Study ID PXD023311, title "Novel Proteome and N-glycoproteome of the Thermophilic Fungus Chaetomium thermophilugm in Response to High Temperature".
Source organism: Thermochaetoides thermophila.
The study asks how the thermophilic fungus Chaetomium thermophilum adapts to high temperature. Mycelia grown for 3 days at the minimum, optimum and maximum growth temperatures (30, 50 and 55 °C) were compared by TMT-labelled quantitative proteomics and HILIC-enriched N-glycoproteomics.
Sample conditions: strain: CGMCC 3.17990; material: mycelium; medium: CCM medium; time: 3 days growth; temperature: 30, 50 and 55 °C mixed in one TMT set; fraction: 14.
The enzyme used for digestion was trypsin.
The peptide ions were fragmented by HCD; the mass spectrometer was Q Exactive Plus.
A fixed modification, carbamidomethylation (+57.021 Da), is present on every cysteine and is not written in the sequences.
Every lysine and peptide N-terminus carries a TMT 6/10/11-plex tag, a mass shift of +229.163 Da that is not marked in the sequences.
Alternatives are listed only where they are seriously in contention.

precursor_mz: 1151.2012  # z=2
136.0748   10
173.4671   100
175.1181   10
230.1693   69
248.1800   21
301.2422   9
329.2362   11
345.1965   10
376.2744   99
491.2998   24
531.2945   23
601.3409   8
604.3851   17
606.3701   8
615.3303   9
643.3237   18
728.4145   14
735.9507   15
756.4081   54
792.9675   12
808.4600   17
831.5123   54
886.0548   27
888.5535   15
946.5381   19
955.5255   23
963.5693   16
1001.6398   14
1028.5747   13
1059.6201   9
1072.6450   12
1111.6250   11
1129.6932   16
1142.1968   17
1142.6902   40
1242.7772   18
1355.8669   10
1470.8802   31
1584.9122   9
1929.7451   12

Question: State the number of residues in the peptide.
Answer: It contains 14 residues.

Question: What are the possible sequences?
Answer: VSDKIQLIDNLLDK [very strong, 99%]

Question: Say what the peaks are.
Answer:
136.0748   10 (?)
173.4671   100 (?)
175.1181   10 (?)
230.1693   69 (intact tag)
248.1800   21 (?)
301.2422   9 (a1)
329.2362   11 (b1)
345.1965   10 (?)
376.2744   99 (y1)
491.2998   24 (y2)
531.2945   23 (b3)
601.3409   8 (?)
604.3851   17 (y3)
606.3701   8 (?)
615.3303   9 (?)
643.3237   18 (?)
728.4145   14 (?)
735.9507   15 (b9 2+)
756.4081   54 (?)
792.9675   12 (b10 2+)
808.4600   17 (?)
831.5123   54 (y5)
886.0548   27 (y11 2+)
888.5535   15 (b4)
946.5381   19 (y6)
955.5255   23 (?)
963.5693   16 (b13 2+)
1001.6398   14 (b5)
1028.5747   13 (?)
1059.6201   9 (y7)
1072.6450   12 (?)
1111.6250   11 (?)
1129.6932   16 (b6)
1142.1968   17 (precursor-H2O 2+)
1142.6902   40 (precursor-NH3 2+)
1242.7772   18 (b7)
1355.8669   10 (b8)
1470.8802   31 (b9)
1584.9122   9 (b10)
1929.7451   12 (?)

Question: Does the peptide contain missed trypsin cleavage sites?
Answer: 1: after K4.

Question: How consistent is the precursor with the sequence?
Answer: From the calculated m/z, 1151.2035, an error of -2.0 ppm follows.

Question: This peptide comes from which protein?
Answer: Phosphoglycerate kinase (CTHT_0037370, G0S7X8, Chaetomium thermophilum), residues 217 to 230.

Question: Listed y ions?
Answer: y1, y2, y3, y5, y6, y7 and y11.